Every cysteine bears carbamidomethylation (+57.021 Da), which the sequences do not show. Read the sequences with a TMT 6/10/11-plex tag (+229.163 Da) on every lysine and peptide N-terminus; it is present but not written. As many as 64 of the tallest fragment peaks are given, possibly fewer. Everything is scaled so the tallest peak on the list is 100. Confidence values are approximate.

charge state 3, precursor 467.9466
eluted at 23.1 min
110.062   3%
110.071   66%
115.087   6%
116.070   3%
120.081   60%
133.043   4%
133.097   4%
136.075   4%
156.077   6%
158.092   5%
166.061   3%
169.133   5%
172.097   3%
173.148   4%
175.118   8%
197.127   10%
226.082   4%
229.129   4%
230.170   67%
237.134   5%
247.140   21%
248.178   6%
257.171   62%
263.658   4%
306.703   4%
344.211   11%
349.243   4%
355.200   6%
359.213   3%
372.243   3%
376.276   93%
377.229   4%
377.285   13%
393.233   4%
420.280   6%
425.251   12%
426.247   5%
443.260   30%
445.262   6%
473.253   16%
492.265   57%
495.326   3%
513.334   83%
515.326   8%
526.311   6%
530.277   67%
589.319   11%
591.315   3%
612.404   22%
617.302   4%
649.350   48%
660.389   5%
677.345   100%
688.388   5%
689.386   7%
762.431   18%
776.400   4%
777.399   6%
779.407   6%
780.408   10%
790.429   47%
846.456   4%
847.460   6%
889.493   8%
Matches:
* NEGFLVHK (prob. 99%)
Mods: only the fixed ones
Formula: C59[13C]8H106N14[15N]2O16
Calculated monoisotopic mass: 1400.8182 Da
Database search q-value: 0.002
From protein: Beta-1,4-glucuronyltransferase 1 (B4GAT1, O43505)
Location: 367-374
Species: Homo sapiens
Cleavage: one end was not made by the enzyme
Residues the ladder does not order: none
Peak annotations:
m/z 110.071: imm H
m/z 120.081: imm F
m/z 230.170: tag ion
m/z 237.134: VH internal
m/z 257.171: y(2)(2+)
m/z 306.703: y(3)(2+)
m/z 344.211: b(1)
m/z 376.276: y(1)
m/z 445.262: a(2)
m/z 473.253: b(2)
m/z 495.326: y(2)-H2O
m/z 513.334: y(2)
m/z 530.277: b(3)
m/z 612.404: y(3)
m/z 649.350: a(4)
m/z 677.345: b(4)
m/z 762.431: a(5)
m/z 790.429: b(5)
m/z 889.493: b(6)

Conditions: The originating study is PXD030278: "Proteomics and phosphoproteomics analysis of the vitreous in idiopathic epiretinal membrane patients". Origin (species): Homo sapiens. Sample conditions: material: vitreous humor. The peptides result from digestion with trypsin. Spectra from Orbitrap Exploris 480, fragmentation method HCD.